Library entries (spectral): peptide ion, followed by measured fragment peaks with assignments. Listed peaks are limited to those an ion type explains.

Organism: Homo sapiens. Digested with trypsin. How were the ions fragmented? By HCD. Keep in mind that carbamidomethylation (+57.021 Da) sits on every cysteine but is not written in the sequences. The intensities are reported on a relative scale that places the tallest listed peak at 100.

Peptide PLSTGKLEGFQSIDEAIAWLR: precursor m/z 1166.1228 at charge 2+
175.119:33.9 [y1]
183.150:21.9 [a2]
186.124:17.3 [int. GK]
211.144:21.2 [b2]
280.166:7.4 [b3-H2O]
287.173:7.7 [int. TGK]
288.203:26.6 [y2]
298.176:18.2 [b3]
374.205:9.9 [int. STGK]
381.214:16.8 [b4-H2O]
399.225:10.8 [b4]
428.251:7.7 [a5]
438.236:8.9 [b5-H2O]
456.245:9.6 [b5]
474.283:35.9 [y3]
545.320:62.7 [y4]
584.341:84.9 [b6]
658.404:20.8 [y5]
669.431:9.5 [a7]
679.415:51.2 [b7-H2O]
697.426:64.7 [b7]
729.442:35.0 [y6]
808.459:8.3 [b8-H2O]
826.468:82.4 [b8]
858.484:69.4 [y7]
883.490:18.5 [b9]
938.506:13.7 [y16²⁺]
967.013:17.1 [y17²⁺]
973.512:41.1 [y8]
1017.539:26.1 [y18²⁺]
1030.558:29.9 [b10]
1052.545:8.7 [y19-NH3²⁺]
1061.056:48.0 [y19²⁺]
1086.597:19.4 [y9]
1117.594:11.2 [y20²⁺]
1157.117:50.5 [parent-H2O²⁺]
1157.618:85.9 [parent-NH3²⁺]
1173.628:52.6 [y10]
1245.652:9.6 [b12]
1284.671:14.0 [y11-NH3]
1301.687:39.6 [y11]
1358.736:10.4 [b13]
1448.752:23.0 [y12]
1473.761:20.2 [b14]
1505.777:100.0 [y13]
1602.811:5.8 [b15]
1616.819:8.1 [y14-H2O]
1617.802:6.8 [y14-NH3]
1634.822:72.8 [y14]
1747.908:54.4 [y15]
1786.928:12.7 [b17]
1858.964:8.5 [y16-NH3]
1933.017:8.6 [y17]
Match confidence: 99%